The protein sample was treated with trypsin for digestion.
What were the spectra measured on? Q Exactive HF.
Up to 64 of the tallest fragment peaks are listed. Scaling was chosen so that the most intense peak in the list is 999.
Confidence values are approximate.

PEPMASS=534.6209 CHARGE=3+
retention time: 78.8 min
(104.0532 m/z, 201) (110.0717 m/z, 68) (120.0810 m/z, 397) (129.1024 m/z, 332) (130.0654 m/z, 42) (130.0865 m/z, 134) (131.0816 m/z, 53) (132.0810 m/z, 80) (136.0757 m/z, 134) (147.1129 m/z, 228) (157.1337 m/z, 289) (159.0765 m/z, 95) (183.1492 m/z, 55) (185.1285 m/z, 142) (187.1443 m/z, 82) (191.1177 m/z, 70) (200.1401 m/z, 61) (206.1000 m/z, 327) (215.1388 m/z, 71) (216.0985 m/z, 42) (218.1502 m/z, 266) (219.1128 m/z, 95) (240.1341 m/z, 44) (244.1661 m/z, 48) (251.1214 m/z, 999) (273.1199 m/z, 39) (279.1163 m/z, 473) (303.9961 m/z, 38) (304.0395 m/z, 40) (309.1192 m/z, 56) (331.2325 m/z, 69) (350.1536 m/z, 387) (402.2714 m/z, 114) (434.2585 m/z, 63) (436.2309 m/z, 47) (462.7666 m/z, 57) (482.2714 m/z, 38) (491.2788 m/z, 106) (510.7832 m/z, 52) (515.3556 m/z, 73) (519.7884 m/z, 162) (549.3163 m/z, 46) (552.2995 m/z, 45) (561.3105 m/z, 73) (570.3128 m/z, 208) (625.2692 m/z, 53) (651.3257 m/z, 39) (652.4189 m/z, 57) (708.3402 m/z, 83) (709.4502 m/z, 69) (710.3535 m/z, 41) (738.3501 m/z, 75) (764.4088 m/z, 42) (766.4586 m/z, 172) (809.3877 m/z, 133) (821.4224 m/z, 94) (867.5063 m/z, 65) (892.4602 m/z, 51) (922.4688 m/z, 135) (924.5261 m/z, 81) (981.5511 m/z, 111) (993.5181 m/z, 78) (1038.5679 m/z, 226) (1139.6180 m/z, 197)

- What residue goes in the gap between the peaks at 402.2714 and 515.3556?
  The peaks are 113.0842 apart, matching leucine or isoleucine (L/I) with residue mass 113.0841.

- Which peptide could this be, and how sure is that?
  MFAITGGGTGGHLAIAK
Chance of being right: 99%
Other contenders: none

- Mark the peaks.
  251.1214: a2, 279.1163: b2, 120.0810: imm(F), 350.1536: b3, 129.1024: y1-H2O, 157.1337: AI-CO internal, 218.1502: y2, 147.1129: y1, 1038.5679: y12, 570.3128: y13^2, 104.0532: imm(M), 1139.6180: y13, 766.4586: y8, 519.7884: y12^2, 185.1285: AI internal, 130.0865: y1-NH3, 402.2714: y4, 981.5511: y11, 491.2788: y11^2, 219.1128: FA internal, 159.0765: TG internal, 187.1443: IT-CO internal, 924.5261: y10, 561.3105: y13-H2O^2, 515.3556: y5, 215.1388: IT internal, 191.1177: FA-CO internal, 331.2325: y3, 110.0717: imm(H), 867.5063: y9, 434.2585: y9^2, 200.1401: y2-H2O, 462.7666: y10^2, 652.4189: y6, 131.0816: TG-CO internal, 510.7832: y12-H2O^2, 216.0985: TGG internal, 273.1199: TGGG internal, 482.2714: y11-H2O^2

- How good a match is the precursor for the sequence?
  The theoretical m/z is 534.6205, which gives an error of +0.8 ppm.

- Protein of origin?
  UDP-N-acetylglucosamine--N-acetylmuramyl-(pentapeptide) pyrophosphoryl-undecaprenol N-acetylglucosamine transferase (murG, A0AAI8ML23), residues 1 to 17.

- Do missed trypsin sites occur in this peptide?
  No missed cleavages.

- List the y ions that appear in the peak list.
  y1, y2, y3, y4, y5, y6, y8, y9, y10, y11, y12 and y13.